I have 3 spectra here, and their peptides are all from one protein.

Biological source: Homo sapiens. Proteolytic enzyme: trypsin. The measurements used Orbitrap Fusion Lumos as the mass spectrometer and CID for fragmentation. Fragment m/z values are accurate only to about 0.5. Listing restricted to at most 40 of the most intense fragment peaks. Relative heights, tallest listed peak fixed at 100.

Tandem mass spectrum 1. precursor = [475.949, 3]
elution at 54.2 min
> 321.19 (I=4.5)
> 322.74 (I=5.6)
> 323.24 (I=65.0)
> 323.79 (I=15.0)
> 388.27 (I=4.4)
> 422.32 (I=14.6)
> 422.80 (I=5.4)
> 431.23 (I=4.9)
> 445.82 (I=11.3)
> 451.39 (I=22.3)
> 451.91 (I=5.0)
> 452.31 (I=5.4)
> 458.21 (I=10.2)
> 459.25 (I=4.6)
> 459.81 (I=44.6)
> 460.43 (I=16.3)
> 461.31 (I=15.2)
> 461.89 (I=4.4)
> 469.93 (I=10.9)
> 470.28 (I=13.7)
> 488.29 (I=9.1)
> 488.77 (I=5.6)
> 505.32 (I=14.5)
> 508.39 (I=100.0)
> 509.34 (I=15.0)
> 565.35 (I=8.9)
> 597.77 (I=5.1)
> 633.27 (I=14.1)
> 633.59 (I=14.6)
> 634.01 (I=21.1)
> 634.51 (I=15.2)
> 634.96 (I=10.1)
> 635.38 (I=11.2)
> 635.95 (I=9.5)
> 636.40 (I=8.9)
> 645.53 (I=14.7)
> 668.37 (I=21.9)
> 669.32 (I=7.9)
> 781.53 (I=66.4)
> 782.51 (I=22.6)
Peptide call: [TMTpro]-AEYLHGK[TMTpro]
Match confidence: near certain, 99%
Labelled peaks:
- 451.39: y1
- 508.39: y2
- 645.53: y3
- 323.24: y3++
- 505.32: b2
- 668.37: b3
- 781.53: b4
- 459.81: b5++
- 488.29: b6++
- 470.28: precursor-H2O+++
- 509.34: y2 M+1
- 669.32: b3 M+1
- 782.51: b4 M+1

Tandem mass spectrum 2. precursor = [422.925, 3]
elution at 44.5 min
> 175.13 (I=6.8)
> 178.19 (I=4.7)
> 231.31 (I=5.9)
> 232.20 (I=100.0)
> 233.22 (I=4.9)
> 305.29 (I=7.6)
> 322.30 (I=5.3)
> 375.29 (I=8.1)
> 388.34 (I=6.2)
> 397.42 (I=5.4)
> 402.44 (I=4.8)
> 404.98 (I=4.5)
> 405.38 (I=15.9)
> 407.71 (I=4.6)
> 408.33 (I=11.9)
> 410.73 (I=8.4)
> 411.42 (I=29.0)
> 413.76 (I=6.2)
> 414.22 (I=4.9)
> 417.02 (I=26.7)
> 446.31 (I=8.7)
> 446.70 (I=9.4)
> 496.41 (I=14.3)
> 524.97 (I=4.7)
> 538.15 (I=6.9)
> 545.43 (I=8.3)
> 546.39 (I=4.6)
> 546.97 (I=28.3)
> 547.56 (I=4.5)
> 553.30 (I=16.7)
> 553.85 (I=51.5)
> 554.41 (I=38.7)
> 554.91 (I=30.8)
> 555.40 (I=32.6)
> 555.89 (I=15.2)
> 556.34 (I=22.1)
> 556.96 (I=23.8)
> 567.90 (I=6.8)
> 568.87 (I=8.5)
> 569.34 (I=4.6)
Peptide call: [TMTpro]-RFNVAVTR
Match confidence: near certain, 98%
Labelled peaks:
- 175.13: y1
- 375.29: y3
- 446.31: y4
- 545.43: y5
- 411.42: b4++
- 446.70: b5++
- 496.41: b6++
- 546.97: b7++
- 417.02: precursor-H2O+++

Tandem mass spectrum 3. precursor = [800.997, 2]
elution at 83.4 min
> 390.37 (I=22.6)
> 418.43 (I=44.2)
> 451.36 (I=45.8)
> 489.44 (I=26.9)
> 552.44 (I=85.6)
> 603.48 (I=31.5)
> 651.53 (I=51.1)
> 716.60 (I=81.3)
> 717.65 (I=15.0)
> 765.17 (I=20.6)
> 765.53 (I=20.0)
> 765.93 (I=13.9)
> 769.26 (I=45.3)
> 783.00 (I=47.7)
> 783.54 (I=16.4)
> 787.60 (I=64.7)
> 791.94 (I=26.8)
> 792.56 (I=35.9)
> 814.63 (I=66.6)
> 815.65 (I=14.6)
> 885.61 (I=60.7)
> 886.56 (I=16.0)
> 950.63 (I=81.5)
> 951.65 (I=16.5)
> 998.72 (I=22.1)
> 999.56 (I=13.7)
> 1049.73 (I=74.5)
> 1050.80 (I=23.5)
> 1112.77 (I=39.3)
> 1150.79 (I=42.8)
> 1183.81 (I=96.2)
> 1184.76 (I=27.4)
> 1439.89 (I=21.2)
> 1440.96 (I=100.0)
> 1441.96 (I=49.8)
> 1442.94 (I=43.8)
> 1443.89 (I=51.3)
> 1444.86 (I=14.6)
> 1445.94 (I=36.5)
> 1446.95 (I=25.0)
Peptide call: [TMTpro]-IANLAYVTK[TMTpro]
Match confidence: near certain, 99%
Labelled peaks:
- 451.36: y1
- 552.44: y2
- 651.53: y3
- 814.63: y4
- 885.61: y5
- 998.72: y6
- 1112.77: y7
- 1183.81: y8
- 418.43: b1
- 489.44: b2
- 603.48: b3
- 716.60: b4
- 787.60: b5
- 950.63: b6
- 1049.73: b7
- 1150.79: b8
- 390.37: a1
- 791.94: precursor-H2O++
- 717.65: b4 M+1
- 815.65: y4 M+1
- 886.56: y5 M+1
- 951.65: b6 M+1
- 999.56: y6 M+1
- 1050.80: b7 M+1
- 1184.76: y8 M+1

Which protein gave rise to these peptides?
Helicase MOV-10 (MOV10, Q9HCE1).

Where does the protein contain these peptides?
IANLAYVTK (63-71), AEYLHGK (115-121), RFNVAVTR (904-911).

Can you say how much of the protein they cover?
24 out of 1003 residues (2%).